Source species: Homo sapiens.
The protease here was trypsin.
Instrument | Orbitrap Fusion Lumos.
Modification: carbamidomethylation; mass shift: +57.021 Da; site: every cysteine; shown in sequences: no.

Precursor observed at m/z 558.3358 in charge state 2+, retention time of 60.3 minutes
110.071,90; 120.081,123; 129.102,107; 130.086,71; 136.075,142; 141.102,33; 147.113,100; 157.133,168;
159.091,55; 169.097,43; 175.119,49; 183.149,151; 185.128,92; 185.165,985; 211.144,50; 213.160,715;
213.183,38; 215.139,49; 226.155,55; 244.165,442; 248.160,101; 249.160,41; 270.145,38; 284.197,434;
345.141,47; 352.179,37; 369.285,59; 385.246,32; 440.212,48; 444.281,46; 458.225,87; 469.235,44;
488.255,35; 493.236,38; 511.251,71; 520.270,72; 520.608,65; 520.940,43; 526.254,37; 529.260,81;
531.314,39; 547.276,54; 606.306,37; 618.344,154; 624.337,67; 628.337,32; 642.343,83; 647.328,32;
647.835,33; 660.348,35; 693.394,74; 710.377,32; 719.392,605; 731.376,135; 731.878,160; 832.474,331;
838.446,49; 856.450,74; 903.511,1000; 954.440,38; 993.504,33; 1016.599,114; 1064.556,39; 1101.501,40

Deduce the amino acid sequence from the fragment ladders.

A precursor at m/z 558.3358 with charge 2+ means a neutral mass of 1114.657 Da.

y ladder from the C-terminus, baseline water + proton = 19.018:
y1 147.113: +128.095 = K
y2 244.165: +97.052 = P
y4 444.281: +200.116 = possibly L/I + S, or T + V (order not shown)
y5 531.314: +87.033 = S
y6 618.344: +87.030 = S
y7 719.392: +101.048 = T
y8 832.474: +113.082 = L/I
y9 903.511: +71.037 = A
y10 1016.599: +113.088 = L/I
From the final y ion to the whole peptide (MH+): 99.07 = V

From the N-terminus, the b series, with one proton (1.007) as its origin:
b2 213.160: +212.153 = possibly L/I + V (order not shown)
b3 284.197: +71.037 = A

Putting the steps together: VLALTSS[200.116]PK. This is not a full sequence. L is written for L/I.

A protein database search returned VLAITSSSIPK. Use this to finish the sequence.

SI accounts for the 200.116 gap (calc. 200.116).
Whole peptide: calculated 1114.660 Da, measured 1114.657.

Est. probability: 0.99
Identified fragments: [(129.102, "y1-H2O"), (130.086, "y1-NH3"), (147.113, "y1"), (157.133, "internal LA-CO"), (183.149, "internal IP-CO"), (185.128, "internal LA"), (185.165, "a2"), (211.144, "internal IP"), (213.160, "b2"), (215.139, "internal IT"), (226.155, "y2-H2O"), (244.165, "y2"), (284.197, "b3"), (444.281, "y4"), (531.314, "y5"), (618.344, "y6"), (719.392, "y7"), (832.474, "y8"), (903.511, "y9"), (1016.599, "y10")]